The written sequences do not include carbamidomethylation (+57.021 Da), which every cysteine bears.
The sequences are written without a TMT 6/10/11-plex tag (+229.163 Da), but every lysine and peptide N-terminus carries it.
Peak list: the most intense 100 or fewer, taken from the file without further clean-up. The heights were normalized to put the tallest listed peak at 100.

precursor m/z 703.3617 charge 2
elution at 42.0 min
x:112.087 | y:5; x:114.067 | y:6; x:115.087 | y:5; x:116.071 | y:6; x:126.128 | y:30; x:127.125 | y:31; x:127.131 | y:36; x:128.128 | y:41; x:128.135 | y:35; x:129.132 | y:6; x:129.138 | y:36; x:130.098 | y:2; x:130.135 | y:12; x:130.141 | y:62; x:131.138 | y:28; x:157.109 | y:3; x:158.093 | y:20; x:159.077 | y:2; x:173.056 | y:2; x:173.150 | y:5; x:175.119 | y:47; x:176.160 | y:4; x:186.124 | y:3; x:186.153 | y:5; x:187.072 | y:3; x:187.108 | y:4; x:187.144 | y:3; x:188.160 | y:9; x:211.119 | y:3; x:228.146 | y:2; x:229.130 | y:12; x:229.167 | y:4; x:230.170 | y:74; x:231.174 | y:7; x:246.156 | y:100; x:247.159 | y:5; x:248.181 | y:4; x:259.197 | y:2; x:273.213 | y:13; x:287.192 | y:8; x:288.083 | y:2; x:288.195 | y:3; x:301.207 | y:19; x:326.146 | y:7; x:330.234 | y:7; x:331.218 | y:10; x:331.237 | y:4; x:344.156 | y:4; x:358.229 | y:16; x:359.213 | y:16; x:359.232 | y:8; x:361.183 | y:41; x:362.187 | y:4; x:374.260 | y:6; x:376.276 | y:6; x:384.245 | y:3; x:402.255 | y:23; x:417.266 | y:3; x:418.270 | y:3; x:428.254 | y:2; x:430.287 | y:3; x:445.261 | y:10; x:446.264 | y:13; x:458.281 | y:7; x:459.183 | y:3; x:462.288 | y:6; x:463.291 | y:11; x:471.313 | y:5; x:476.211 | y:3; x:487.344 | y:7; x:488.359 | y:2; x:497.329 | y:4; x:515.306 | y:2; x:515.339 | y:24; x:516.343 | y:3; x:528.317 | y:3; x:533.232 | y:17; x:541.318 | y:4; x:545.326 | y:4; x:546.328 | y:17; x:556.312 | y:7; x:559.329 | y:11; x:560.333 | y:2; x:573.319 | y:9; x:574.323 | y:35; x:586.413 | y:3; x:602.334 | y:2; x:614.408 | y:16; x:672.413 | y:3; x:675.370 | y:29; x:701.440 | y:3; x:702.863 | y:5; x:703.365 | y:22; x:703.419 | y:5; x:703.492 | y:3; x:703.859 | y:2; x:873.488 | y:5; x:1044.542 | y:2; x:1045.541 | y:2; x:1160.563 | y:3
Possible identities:
1) ATLVSGDGDDAR | 0.99
PTMs: only the fixed ones; Calculated mass: 1404.7048 Da; Precursor mass error: +2.9 ppm; Share of listed intensity explained: 70%; Species: Emiliania huxleyi; Stretches of unproven order: G6-D7
Peak assignments:
112.087	immonium R-NH3
126.128	tag reporter
127.125	tag reporter
127.131	tag reporter
128.128	tag reporter
128.135	tag reporter
129.132	tag reporter
129.138	tag reporter
130.135	tag reporter
130.141	tag reporter
131.138	tag reporter
157.109	y1-H2O
158.093	y1-NH3
159.077	int. DA-CO
173.056	int. GD
175.119	y1
187.072	int. DA
187.108	int. VS
228.146	y2-H2O
229.130	y2-NH3
230.170	whole tag
231.174	whole tag isotope
246.156	y2
247.159	y2 isotope
273.213	a1
288.083	int. DGD
301.207	b1
344.156	y3-NH3
361.183	y3
362.187	y3 isotope
374.260	a2
384.245	b2-H2O
402.255	b2
459.183	y4-NH3
476.211	y4
487.344	a3
497.329	b3-H2O
515.339	b3
516.343	b3 isotope
533.232	y5
586.413	a4
614.408	b4
701.440	b5
703.365	precursor++
873.488	b7
1045.541	b9
1160.563	b10

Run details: Taxon: Emiliania huxleyi. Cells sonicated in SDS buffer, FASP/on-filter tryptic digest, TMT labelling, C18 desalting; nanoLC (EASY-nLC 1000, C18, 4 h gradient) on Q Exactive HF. Proteolytic enzyme: trypsin. The instrument was Q Exactive HF, and the fragmentation method was HCD.